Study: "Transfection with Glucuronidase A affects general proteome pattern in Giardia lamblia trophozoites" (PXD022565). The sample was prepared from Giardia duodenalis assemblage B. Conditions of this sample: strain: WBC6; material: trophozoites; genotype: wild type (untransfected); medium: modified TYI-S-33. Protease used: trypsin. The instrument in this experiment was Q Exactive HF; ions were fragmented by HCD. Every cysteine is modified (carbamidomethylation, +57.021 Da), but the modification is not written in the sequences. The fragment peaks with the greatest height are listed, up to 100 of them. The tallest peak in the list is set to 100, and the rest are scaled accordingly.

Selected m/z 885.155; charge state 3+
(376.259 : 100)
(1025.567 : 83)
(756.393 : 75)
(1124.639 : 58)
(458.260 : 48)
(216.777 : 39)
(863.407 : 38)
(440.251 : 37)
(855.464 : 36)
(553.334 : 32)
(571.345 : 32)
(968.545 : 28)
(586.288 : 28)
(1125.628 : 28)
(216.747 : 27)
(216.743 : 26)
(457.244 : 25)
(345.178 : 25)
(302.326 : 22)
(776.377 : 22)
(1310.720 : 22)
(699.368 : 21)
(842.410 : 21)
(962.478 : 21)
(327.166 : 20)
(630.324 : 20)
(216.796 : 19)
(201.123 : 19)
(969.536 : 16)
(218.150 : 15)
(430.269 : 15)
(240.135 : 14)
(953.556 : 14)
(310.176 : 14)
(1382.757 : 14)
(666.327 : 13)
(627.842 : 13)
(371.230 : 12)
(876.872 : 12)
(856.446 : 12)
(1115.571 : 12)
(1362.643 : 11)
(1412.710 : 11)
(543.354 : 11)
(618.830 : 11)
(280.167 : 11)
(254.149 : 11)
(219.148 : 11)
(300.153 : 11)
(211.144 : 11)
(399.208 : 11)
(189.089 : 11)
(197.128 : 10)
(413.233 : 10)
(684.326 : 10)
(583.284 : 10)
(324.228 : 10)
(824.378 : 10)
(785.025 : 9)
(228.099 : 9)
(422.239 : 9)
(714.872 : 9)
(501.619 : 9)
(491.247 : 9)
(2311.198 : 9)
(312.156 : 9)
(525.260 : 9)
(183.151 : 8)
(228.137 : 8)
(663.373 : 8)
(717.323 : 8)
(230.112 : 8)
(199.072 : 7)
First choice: LSGSIIPAMVTTTASVVGLVGIEFYK [confident]
Modifications: none
Molecular formula: C122H201N27O36S
Share of listed intensity explained: 49%
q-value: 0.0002
From protein: Ubiquitin-like 1-activating enzyme E1A (QR46_3379, A0A132NRF5)
Taxon: Giardia duodenalis
Precursor neutral mass: 2652.443 Da
Order taken from the database: L1-S2, G3-S4, P7-V10, T11-A14, S15-V16, Y25-K26
Fragment assignments: y(2)+ 310.176, y(3)+ 457.244, y(4)+ 586.288, y(5)+ 699.368, y(6)+ 756.393, y(7)+ 855.464, y(8)+ 968.545, y(9)+ 1025.567, y(10)+ 1124.639, y(12)+ 1310.720, b(2)+ 201.123, b(4)+ 345.178, b(5)+ 458.260, b(6)+ 571.345, b(10)+ 969.536, b(3)-H2O+ 240.135, b(4)-H2O+ 327.166, b(5)-H2O+ 440.251, b(6)-H2O+ 553.334, a(5)+ 430.269, a(6)+ 543.354, internal IP-CO 183.151, internal IP 211.144, internal IIP 324.228, internal GSII 371.230, internal PAMV 399.208